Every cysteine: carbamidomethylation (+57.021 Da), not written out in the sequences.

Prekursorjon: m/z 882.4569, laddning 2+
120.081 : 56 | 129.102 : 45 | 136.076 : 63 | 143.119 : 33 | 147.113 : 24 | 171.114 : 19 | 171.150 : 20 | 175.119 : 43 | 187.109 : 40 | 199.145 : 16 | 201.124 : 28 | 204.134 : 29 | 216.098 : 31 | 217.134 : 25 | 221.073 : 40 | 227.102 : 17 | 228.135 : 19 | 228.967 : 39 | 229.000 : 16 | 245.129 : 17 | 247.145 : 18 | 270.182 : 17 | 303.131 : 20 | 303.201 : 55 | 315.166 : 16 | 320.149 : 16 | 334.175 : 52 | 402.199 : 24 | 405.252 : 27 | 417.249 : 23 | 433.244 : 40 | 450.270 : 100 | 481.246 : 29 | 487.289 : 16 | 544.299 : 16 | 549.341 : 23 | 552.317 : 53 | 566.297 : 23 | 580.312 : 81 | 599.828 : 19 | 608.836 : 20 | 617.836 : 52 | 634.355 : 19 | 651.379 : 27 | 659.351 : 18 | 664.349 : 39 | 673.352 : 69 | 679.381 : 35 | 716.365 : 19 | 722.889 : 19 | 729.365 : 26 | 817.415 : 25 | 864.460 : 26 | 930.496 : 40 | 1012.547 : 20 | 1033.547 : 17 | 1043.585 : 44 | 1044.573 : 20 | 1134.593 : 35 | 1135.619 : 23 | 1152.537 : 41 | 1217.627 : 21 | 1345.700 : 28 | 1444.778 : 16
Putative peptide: FPVDKETILSSQVVSD
Certainty: high, 99%
Mods: none
Monoisotopic mass: 1762.8989 Da
Error: +0.2 ppm
Intensity explained: 27%
Backbone bonds with an ion: 9 of 15
Precursor neutral mass: 1762.899 Da
Peptide ends: one end was not made by the enzyme
Residues the ladder does not order: F1-P2, V3-E6, S15-D16
Marked peaks: 221.073 y2, 320.149 y3, 245.129 b2, 716.365 b6, 817.415 b7, 930.496 b8, 1043.585 b9, 1217.627 b11, 1345.700 b12, 673.352 b12^2, 1444.778 b13, 722.889 b13^2, 664.349 b12-H2O^2, 217.134 a2, 303.131 internal SSQ, 315.166 internal SQV, 402.199 internal SSQV, 120.081 F immonium

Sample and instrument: Sample conditions: organism: Metallosphaera javensis; material: whole cells; treatment: none (host monoculture). The proteins underwent trypsin digestion. Instrument = Orbitrap Exploris 480; fragmentation = HCD.